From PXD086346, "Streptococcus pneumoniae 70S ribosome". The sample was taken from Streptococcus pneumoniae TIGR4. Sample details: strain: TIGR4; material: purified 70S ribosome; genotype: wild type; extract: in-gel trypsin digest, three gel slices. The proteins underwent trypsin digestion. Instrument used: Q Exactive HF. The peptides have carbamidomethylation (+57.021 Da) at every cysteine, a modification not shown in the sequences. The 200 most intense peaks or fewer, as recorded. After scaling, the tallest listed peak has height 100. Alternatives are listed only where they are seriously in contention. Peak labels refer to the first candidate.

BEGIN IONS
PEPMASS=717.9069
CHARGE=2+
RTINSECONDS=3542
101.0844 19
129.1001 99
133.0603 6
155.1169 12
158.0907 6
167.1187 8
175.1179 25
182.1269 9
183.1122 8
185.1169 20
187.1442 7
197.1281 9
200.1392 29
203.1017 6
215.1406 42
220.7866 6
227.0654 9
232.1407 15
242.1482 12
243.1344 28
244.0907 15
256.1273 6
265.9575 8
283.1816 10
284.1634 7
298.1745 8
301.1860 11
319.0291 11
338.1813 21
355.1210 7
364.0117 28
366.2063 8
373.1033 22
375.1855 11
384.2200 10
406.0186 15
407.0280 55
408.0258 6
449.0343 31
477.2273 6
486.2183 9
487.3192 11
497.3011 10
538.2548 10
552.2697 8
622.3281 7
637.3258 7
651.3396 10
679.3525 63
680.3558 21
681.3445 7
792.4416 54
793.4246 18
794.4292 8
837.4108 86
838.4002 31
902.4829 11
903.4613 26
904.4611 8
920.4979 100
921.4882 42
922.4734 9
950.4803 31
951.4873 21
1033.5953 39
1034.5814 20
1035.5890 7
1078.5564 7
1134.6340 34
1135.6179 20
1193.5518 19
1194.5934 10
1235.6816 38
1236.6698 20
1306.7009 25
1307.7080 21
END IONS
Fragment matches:
175.1179: y1
232.1407: y2
622.3281: y5
679.3525: y6
792.4416: y7
920.4979: y8
1033.5953: y9
1134.6340: y10
1235.6816: y11
1306.7009: y12
200.1392: b2
301.1860: b3
158.0907: y1-NH3
903.4613: y8-NH3
182.1269: b2-H2O
183.1122: b2-NH3
283.1816: b3-H2O
284.1634: b3-NH3
384.2200: b4-H2O
497.3011: b5-H2O
680.3558: y6 M+1
904.4611: y8-NH3 M+1
1307.7080: y12 M+1
Candidates:
1. KATTIQLGNYIGR | 99%
PTMs: none
Molecular formula: C63H107N19O19
Precursor mass error: +0.1 ppm
Share of listed intensity explained: 37%
Backbone bonds with an ion: 10 of 12
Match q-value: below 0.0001
Organism: Streptococcus pneumoniae
Residues the ladder does not order: N9-I11